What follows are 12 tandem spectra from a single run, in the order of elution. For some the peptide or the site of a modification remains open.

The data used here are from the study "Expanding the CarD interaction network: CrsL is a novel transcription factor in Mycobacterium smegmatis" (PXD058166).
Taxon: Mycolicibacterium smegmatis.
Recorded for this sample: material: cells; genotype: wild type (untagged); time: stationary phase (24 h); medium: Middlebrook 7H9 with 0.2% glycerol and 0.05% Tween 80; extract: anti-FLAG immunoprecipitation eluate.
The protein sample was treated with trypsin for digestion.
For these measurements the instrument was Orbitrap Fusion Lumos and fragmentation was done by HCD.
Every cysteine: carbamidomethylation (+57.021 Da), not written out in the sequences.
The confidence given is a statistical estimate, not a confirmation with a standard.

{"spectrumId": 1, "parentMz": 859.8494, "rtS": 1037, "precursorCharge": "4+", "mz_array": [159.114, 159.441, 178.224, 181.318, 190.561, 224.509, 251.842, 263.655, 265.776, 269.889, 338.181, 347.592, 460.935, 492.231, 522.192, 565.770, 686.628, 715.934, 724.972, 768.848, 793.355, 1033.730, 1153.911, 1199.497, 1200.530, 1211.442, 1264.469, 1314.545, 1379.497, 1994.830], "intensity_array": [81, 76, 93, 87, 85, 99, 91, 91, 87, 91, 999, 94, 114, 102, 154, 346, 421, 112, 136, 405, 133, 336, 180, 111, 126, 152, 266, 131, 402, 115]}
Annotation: {"y2": 338.18, "y9²⁺": 565.77, "y13²⁺": 768.85, "y18³⁺": 686.63, "y19³⁺": 724.97, "b10": 1264.47, "b11": 1379.50, "b21²⁺": 1211.44, "b27³⁺": 1033.73, "int(PHDDG)": 522.19}
Leading candidate: YGDSYEDRYDDGPHDDGPHDDRAPHTDYR
P(correct): 60%
Lower-ranked matches: anything else, probability 40%

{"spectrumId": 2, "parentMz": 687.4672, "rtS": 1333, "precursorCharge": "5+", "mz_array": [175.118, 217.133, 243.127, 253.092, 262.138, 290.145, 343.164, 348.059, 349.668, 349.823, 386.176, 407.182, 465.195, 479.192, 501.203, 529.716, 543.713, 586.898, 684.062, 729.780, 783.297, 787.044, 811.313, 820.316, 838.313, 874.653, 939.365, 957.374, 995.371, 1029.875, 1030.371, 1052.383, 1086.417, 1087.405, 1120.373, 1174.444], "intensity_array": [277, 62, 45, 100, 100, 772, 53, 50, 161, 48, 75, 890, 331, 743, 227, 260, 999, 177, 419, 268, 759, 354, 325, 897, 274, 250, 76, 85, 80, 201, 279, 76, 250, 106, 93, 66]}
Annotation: {"y1": 175.12, "y2": 290.15, "y5²⁺": 349.67, "y6²⁺": 407.18, "y11²⁺": 729.78, "y12²⁺": 811.31, "y13³⁺": 586.90, "y16²⁺": 1052.38, "y18²⁺": 1174.44, "y18³⁺": 783.30, "b3": 386.18, "b4": 501.20, "b7": 820.32, "b8": 957.37, "b8²⁺": 479.19, "b9": 1086.42, "b9²⁺": 543.71, "b14²⁺": 838.31, "b8-H2O": 939.37, "precursor-NH3⁵⁺": 684.06, "int(DH)": 253.09}
Leading candidate: NRDDGFDHEPFDDDHYDDHYDDRHDDR
P(correct): 99%
Explained intensity: 77%; Backbone bonds with an ion: 13 of 26; Protein: LGFP repeat protein (MSMEG_2739, A0QVY4); Organism: Mycolicibacterium smegmatis; Residues the ladder does not order: N1-D3, G5-D7, P10-F11, D17-D21, R23-D25

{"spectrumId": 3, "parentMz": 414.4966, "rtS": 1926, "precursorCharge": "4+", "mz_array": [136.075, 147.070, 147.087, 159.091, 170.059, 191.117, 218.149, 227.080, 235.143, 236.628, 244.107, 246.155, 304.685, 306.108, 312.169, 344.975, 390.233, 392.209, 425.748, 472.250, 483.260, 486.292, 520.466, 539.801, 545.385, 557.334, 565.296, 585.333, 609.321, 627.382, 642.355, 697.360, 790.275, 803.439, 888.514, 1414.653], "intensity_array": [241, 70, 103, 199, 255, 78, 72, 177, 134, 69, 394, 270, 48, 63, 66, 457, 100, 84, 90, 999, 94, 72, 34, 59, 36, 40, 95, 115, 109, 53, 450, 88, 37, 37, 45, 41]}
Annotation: {"y2": 218.15, "y4": 390.23, "y11²⁺": 483.26, "y12²⁺": 539.80, "y5-NH3": 486.29, "y9-H2O": 803.44}
Leading candidate: HKVVIIGSGFGGLTAAK
P(correct): 90%
Explained intensity: 8%; Backbone bonds with an ion: 4 of 16; Protein: NADH:ubiquinone reductase (non-electrogenic) (ndh, A0QYD6); Organism: Mycolicibacterium smegmatis; Residues the ladder does not order: H1-I5, G7-L13, T14-A15, A16-K17

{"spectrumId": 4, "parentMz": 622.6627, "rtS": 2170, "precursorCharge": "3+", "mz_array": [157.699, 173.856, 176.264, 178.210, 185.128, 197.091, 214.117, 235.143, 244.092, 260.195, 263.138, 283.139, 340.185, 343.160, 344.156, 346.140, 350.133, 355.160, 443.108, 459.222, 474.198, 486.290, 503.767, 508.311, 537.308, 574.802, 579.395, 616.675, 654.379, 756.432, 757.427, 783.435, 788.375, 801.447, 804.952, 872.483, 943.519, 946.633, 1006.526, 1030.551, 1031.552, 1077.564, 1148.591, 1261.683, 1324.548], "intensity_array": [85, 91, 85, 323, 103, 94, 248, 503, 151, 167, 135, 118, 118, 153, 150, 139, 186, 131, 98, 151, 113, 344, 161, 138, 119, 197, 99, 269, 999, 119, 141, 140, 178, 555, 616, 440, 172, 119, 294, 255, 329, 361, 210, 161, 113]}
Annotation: {"y9": 1006.53, "y9²⁺": 503.77, "y10": 1077.56, "y11": 1148.59, "y11²⁺": 574.80, "y12": 1261.68, "b2": 263.14, "a2": 235.14, "int(GDA)": 244.09, "int(GDAV)": 343.16}
Leading candidate: VYGDAVIAADGAYSPIKR
P(correct): 90%
Explained intensity: 24%; Backbone bonds with an ion: 5 of 17; Protein: Geranylgeranyl reductase (MSMEI_0998, I7G7T9); Organism: Mycolicibacterium smegmatis; Residues the ladder does not order: V1-Y2, G3-V6, D10-R18

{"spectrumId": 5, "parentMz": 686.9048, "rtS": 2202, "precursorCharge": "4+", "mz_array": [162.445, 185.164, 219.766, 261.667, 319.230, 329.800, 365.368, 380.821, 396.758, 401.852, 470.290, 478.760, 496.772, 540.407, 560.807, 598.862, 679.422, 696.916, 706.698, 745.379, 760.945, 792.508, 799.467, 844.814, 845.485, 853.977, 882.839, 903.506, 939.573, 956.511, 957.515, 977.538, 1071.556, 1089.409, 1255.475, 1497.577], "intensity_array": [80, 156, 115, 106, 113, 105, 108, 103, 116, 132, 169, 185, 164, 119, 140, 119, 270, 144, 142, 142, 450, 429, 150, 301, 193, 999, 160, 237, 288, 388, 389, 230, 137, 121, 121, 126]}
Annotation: {"y12²⁺": 696.92, "y14²⁺": 760.95, "y16²⁺": 853.98, "y17²⁺": 903.51, "y24³⁺": 844.81, "b7": 679.42, "b8": 792.51, "b8²⁺": 396.76, "b9": 939.57, "b9²⁺": 470.29, "a2": 185.16}
Leading candidate: VIGRPGVIFVGEGAPNRVKPLLAQEK
P(correct): 90%
Explained intensity: 48%; Backbone bonds with an ion: 7 of 25; Protein: Conserved transmembrane protein (MSMEI_4186, I7FPJ5); Organism: Mycolicibacterium smegmatis; Residues the ladder does not order: V1-I2, G3-V7, G11-E12, G13-A14, P15-K26

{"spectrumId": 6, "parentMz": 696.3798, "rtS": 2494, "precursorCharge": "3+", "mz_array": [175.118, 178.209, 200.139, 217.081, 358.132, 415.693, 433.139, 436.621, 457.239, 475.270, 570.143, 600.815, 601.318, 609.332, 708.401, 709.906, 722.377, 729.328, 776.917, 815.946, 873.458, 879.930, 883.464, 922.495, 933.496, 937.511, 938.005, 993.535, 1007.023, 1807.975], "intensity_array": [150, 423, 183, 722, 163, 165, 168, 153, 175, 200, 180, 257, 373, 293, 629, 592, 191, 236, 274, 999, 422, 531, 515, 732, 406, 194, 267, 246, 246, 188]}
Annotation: {"y1": 175.12, "y13²⁺": 709.91, "y15²⁺": 815.95, "y16²⁺": 873.46, "y17²⁺": 937.51, "b5": 457.24, "y8-NH3": 933.50, "y17²⁺+i": 938.01}
Leading candidate: AAAKDPDVGRGVSYLIEVAR
P(correct): 90%
Explained intensity: 31%; Backbone bonds with an ion: 5 of 19; Residues the ladder does not order: P6-D7, V8-A19
Apparently also in the isolation window: IGNDADVVTFVSR, charge 2, m/z 696.86; its peaks: y5 609.33, y6 708.40, y8 922.50, y9 993.54

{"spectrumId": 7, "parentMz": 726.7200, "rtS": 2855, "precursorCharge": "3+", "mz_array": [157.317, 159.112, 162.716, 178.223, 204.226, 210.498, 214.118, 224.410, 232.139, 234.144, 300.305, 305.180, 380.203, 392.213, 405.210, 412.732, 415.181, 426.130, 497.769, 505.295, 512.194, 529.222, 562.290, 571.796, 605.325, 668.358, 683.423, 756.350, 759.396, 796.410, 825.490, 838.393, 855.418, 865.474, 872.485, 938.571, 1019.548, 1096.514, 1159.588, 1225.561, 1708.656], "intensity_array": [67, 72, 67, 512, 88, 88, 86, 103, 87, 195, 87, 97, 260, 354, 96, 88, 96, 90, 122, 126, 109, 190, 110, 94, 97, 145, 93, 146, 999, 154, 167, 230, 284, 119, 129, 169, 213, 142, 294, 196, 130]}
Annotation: {"y3": 405.21, "y5": 605.33, "y7": 759.40, "y7²⁺": 380.20, "y8": 872.49, "y9": 1019.55, "b11": 1159.59, "b8-H2O²⁺": 412.73, "b11-NH3²⁺": 571.80}
Leading candidate: RVTIIDSGSTEFLPGSLTER
P(correct): 90%
Explained intensity: 32%; Backbone bonds with an ion: 5 of 19; Protein: DNA-directed RNA polymerase subunit beta' (rpoC, A0QS66); Organism: Mycolicibacterium smegmatis; Residues the ladder does not order: R1-E11, P14-G15, S16-L17, T18-R20
Apparently also in the isolation window: VGEEVIAAGAPLGLR, charge 2, m/z 726.41; its peaks: b4 415.18, y7 683.42, y9 825.49, y10 938.57

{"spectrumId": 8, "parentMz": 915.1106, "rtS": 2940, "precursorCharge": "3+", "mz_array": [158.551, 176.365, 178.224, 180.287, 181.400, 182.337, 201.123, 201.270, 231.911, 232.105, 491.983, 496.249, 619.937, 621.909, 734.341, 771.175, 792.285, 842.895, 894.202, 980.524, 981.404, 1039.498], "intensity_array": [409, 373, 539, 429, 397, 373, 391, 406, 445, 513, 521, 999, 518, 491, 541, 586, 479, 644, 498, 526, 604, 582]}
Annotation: {"y4": 496.25, "y10": 1039.50, "y16²⁺": 842.90, "a2": 201.12}
Leading candidate: DISTTQVSVQPQFGTDGASNTITGYR
P(correct): 60%
Lower-ranked matches: anything else, probability 40%

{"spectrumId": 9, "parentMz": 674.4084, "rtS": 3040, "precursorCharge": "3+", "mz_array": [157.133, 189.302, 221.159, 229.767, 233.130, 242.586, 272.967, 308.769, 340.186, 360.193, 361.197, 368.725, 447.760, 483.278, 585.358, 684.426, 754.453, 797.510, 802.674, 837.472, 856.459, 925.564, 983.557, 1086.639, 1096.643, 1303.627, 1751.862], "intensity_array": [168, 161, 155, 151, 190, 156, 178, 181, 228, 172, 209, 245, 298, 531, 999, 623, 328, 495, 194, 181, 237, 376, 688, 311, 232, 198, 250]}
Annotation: {"y5": 585.36, "y6": 684.43, "y7": 797.51, "y8": 925.56, "b8": 754.45, "b11": 983.56, "b12": 1096.64, "b8-H2O²⁺": 368.73, "b10-H2O²⁺": 447.76, "b11-H2O²⁺": 483.28, "int(PEI)": 340.19}
Leading candidate: RVAVIGTGASAIQIVPEIVK
P(correct): 90%
Explained intensity: 62%; Backbone bonds with an ion: 6 of 19; Residues the ladder does not order: R1-G8, A9-A11, P16-K20

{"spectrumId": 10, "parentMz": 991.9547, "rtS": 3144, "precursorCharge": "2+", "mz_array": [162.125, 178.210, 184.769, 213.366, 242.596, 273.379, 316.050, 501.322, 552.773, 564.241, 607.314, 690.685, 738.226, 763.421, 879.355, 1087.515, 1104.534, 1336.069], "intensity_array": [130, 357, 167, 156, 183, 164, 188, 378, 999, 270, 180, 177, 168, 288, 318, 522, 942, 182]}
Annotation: {"y4": 501.32, "y6": 763.42, "y9": 1104.53, "y9²⁺": 552.77, "b9": 879.36, "y9-NH3": 1087.52, "int(PFGFD)": 564.24}
Leading candidate: SGNGPFGFDPEDFDRVAR
P(correct): 60%
Lower-ranked matches: anything else, probability 40%

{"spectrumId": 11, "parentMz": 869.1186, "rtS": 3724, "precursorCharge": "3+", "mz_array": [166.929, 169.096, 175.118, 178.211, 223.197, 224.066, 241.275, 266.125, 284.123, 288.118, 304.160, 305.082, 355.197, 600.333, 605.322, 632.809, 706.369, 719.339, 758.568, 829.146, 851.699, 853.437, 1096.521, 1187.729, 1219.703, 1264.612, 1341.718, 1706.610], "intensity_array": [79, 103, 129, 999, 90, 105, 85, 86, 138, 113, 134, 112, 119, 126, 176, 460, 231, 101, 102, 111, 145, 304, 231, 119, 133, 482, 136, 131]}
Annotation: {"y1": 175.12, "y2": 304.16, "y5": 605.32, "y6": 706.37, "y7": 853.44, "y9": 1096.52, "y11": 1264.61, "y11²⁺": 632.81, "b3": 288.12, "b13": 1341.72, "int(PA)": 169.10, "int(PAD)": 284.12}
Leading candidate: ADTLVELAEKTGLPADQFTSTIER
P(correct): 90%
Explained intensity: 50%; Backbone bonds with an ion: 8 of 23; Protein: 3-oxosteroid 1-dehydrogenase (ksdD, A0R4S9); Organism: Mycolicibacterium smegmatis; Residues the ladder does not order: A1-T3, L4-L13, P14-A15, D16-Q17, S20-I22

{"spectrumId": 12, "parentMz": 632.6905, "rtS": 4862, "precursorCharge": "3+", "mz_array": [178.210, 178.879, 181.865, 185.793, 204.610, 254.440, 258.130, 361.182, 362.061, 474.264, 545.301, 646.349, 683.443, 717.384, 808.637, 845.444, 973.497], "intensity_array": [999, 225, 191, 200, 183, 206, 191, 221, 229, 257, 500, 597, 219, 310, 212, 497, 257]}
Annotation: {"y3": 361.18, "y4": 474.26, "y5": 545.30, "y6": 646.35, "y7": 717.38, "y8": 845.44, "y9": 973.50}
Leading candidate: SAPTLLNLLQQATAIADR
P(correct): 90%
Explained intensity: 48%; Backbone bonds with an ion: 7 of 17; Protein: Integral membrane protein MviN, putative (MSMEG_6929, A0R7I5); Organism: Mycolicibacterium smegmatis; Residues the ladder does not order: S1-L9, A16-R18